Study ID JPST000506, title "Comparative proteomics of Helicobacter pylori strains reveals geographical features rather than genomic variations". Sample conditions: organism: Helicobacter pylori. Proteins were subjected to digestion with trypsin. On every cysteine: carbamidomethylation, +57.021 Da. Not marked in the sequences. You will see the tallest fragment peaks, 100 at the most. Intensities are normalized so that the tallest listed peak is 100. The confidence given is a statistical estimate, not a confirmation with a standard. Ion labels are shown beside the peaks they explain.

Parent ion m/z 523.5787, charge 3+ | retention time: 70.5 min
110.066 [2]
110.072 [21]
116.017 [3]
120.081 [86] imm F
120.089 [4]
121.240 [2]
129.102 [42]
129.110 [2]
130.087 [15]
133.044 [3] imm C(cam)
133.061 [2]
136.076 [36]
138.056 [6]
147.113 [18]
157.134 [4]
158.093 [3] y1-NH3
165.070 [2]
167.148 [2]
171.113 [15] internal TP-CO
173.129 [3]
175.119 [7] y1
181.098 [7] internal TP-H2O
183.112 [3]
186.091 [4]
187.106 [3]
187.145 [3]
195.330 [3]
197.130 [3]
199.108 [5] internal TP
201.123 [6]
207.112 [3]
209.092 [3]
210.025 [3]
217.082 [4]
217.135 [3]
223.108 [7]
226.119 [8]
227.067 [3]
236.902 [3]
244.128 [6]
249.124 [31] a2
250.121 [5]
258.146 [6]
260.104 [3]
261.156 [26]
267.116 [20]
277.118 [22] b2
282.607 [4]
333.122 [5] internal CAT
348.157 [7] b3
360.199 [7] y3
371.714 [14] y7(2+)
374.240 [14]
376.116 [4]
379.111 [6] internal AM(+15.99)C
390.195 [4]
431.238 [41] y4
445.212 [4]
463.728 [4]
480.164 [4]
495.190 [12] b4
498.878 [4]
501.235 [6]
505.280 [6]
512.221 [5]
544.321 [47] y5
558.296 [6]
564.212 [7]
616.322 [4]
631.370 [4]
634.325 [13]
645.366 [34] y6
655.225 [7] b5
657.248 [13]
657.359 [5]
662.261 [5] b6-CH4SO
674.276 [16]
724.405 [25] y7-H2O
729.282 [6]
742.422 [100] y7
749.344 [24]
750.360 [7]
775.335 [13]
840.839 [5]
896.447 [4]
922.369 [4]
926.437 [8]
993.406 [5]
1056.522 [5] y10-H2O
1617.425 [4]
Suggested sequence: FEAM(+15.99)CATPTLANAR 0.99
Modified residues: oxidation on M4
Chemical formula: C65H105N19O22S2
Calculated monoisotopic mass: 1567.7123 Da
Precursor mass error: +1.3 ppm
Share of listed intensity explained: 50%
Cleavages seen: 10 of 13
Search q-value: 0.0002
From protein: Ribonucleoside-diphosphate reductase subunit alpha (nrdA, P55982)
Location: 194-207
Observed mass: 1567.714 Da
Stretches of unproven order: F1-E2, A6-T7, N12-A13
Likely also present: SNKDDNFDEMINK (3+, m/z 523.90): y1 147.113, y2 261.156, y3 374.240, y4 505.280, y5 634.325, b6 674.276